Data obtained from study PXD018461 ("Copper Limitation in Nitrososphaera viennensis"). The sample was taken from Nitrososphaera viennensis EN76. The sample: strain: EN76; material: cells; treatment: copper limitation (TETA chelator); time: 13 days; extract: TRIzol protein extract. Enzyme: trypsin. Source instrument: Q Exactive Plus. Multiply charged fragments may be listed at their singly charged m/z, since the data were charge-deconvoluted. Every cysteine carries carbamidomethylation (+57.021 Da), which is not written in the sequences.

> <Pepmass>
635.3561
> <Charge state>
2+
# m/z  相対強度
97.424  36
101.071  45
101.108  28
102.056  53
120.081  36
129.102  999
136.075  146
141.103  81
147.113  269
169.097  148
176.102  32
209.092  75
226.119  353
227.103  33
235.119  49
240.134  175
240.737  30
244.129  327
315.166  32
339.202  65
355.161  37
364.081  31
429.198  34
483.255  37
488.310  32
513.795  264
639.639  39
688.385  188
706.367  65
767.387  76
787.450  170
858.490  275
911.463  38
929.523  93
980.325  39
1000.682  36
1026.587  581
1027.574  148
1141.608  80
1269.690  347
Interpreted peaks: {"y1 +K": 147.113, "y4 +EVI": 488.310, "y6 +AE": 688.385, "y7 +V": 787.450, "y8 +A": 858.490, "y9 +A": 929.523, "y10 +P": 1026.587, "y10^2": 513.795, "y11 +D": 1141.608, "b2 +KD": 244.129, "b5 +PAA": 483.255, "y1-H2O": 129.102, "b2-H2O": 226.119, "b2-NH3": 227.103, "a1": 101.108, "internal PA-CO": 141.103, "internal PA": 169.097, "internal PAA": 240.134, "internal PAAV": 339.202, "internal DPAA": 355.161, "internal VAEE": 429.198, "imm E": 102.056}
Possible identities:
  KDPAAVAEEVIK | 99%
Elemental formula: C56H96N14O19
Precursor error: +0.0 ppm
Matched intensity: 77%
Backbone bonds with an ion: 8 of 11
Protein match: Thaumarchaeal output domain-containing protein (NVIE_018120, A0A060HRD0)
Protein positions: 296-307
Order not shown by the fragments: A7-E8, E9-I11